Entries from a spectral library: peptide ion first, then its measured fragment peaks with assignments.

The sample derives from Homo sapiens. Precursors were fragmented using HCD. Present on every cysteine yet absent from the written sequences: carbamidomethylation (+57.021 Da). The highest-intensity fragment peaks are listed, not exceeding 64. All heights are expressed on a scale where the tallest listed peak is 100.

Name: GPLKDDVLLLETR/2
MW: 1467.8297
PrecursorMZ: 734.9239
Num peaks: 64
110.072 3
127.088 22 a2
129.103 37
136.077 2
155.083 43 b2
175.120 9 y1
183.151 3 PL-CO internal
185.130 3
185.166 2
200.105 5
211.146 2 PL internal
215.141 2
226.120 2
240.173 10 a3
242.188 4 LK internal
244.132 2 KD internal
250.157 4 b3-H2O
259.142 2 y2-NH3
268.168 20 b3
276.169 29 y2
339.241 5 PLK internal
359.157 2 KDD internal
396.264 8 b4
405.213 12 y3
477.245 3
493.281 5 b5-H2O
511.292 11 b5
518.298 16 y4
571.312 2
577.325 3
577.826 5
592.836 3 y10-NH3(2+)
601.348 35 y10(2+)
626.319 8 b6
631.382 20 y5
637.336 3
657.890 2 y11(2+)
658.389 3 y11(2+)+i
684.402 2
689.402 3
697.399 2 a7
706.418 7 y12(2+)
707.405 3
717.415 4
725.390 11 b7
725.922 10 precursor-H2O(2+)
744.466 31 y6
788.474 2
789.476 3
838.473 9 b8
843.536 24 y7
901.557 2
902.557 4
951.561 7 b9
958.565 34 y8
1017.587 6
1056.561 2 y9-NH3
1064.645 5 b10
1073.593 100 y9
1114.600 3
1154.644 4
1193.689 7 b11
1201.689 36 y10
1314.775 16 y11
Certainty: firm

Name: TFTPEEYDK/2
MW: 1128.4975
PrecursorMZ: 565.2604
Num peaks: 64
110.072 9
113.072 6
120.082 11 imm(F)
129.103 3 y1-H2O
130.087 3 y1-NH3
136.076 3 imm(Y)
147.114 5 y1
153.103 2
156.078 15
161.075 2
176.108 5
177.103 4
181.098 2 TP-H2O internal
190.054 3
199.109 3 TP internal
221.130 100 a2
227.104 5 PE internal
249.125 41 b2
252.110 2
253.131 3
262.141 5 y2
273.136 3
279.134 1
284.010 3
301.131 3
304.167 2
306.145 2
310.140 2
313.027 1
344.915 3
350.173 7 b3
356.147 9 PEE internal
390.676 16 y6(2+)
425.206 10 y3
432.196 10 y7-H2O(2+)
441.200 7 y7(2+)
446.928 1
457.196 3 TPEE internal
491.215 2
500.281 1
505.728 5 y8-H2O(2+)
519.212 3 PEEY internal
536.240 4 y4-H2O
554.250 13 y4
556.251 5 precursor-H2O(2+)
584.771 3
620.267 3
634.237 9 PEEYD internal
652.253 2
653.320 3
665.283 2 y5-H2O
683.290 12 y5
735.284 5
762.336 3 y6-H2O
774.300 1
780.344 65 y6
798.476 2
830.447 5
837.368 6
845.354 2
863.380 5 y7-H2O
881.393 48 y7
891.382 2
1028.466 3 y8
Certainty: firm

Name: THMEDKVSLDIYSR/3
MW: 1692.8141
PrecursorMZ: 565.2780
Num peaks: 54
110.072 11 imm(H)
122.072 8
128.957 6
129.102 44
136.076 7 imm(Y)
136.199 5
138.082 5
146.318 4
157.413 5
166.061 5
167.093 9
173.128 15 SL-CO internal
175.118 8 y1
178.061 6
179.740 5
181.034 5
195.088 62
197.129 12
199.181 7
201.124 11 SL internal
204.078 7
215.139 33
221.104 11 b2-H2O
222.087 28
226.118 17
239.114 100 b2
244.129 11 DK internal
255.022 6
308.161 9
325.186 8
326.171 12
370.154 10 b3
379.196 17
397.208 13
415.033 8
425.214 33 y3
471.199 9 a4
495.256 9
499.196 13 b4
513.267 45
538.296 75 y4
584.305 28
585.271 13
603.279 13
614.223 10 b5
653.326 79 y5
680.687 9
697.379 8
766.407 12 y6
768.425 9
829.114 8
835.431 14 y7-H2O
853.443 84 y7
952.513 33 y8
Certainty: firm